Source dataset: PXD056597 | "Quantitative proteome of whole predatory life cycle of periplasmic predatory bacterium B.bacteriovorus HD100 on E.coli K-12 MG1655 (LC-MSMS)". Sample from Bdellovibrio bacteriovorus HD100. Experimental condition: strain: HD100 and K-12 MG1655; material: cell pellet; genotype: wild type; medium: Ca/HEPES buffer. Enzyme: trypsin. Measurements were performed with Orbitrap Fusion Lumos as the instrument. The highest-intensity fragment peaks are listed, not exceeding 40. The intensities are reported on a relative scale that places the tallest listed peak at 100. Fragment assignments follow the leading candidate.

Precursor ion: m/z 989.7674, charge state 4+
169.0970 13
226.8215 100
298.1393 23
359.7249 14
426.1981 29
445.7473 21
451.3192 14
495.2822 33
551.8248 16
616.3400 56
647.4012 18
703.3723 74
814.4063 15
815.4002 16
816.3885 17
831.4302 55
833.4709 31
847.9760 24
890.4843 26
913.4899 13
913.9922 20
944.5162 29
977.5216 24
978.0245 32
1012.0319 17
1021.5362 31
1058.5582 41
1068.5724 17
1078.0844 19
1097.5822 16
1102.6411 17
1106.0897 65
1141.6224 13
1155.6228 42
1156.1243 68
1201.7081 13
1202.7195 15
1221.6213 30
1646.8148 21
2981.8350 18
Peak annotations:
m/z 616.3400: y6
m/z 703.3723: y7
m/z 831.4302: y8
m/z 944.5162: y9
m/z 1058.5582: y10
m/z 1221.6213: y11
m/z 1646.8148: y15
m/z 647.4012: b4
m/z 833.4709: b6
m/z 890.4843: b7
m/z 1102.6411: b9
m/z 1201.7081: b10
m/z 847.9760: b14^2
m/z 913.4899: b15^2
m/z 977.5216: b16^2
m/z 1106.0897: b19^2
m/z 1155.6228: b20^2
m/z 814.4063: y8-17
m/z 815.4002: y15-17^2
m/z 1012.0319: b17-18^2
m/z 1068.5724: b18-18^2
m/z 1097.5822: b19-17^2
m/z 169.0970: internal PA
m/z 298.1393: internal PAE
m/z 426.1981: internal PAEQ
m/z 913.9922: b15^2+i
m/z 978.0245: b16^2+i
m/z 1156.1243: b20^2+i
m/z 1202.7195: b10+i
Call: [TMTpro]-GATLADGVLVINEHMQSLGVPAEQYNLQSPSGLSR
Probability: 0.90
Formula: C165[13C]7H280N46[15N]2O56S | Calculated monoisotopic mass: 3955.0434 Da | Precursor error: -0.7 ppm | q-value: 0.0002 | Protein match: D-Ala-D-Ala carboxypeptidase 3 (S13) family (dacB, Q6MIC0) | Position in protein: 297-331 | Organism: Bdellovibrio bacteriovorus | Order taken from the database: G1-L4, A5-D6, V8-L9, I11-H14, S17-G19, P21-Q24, P30-R35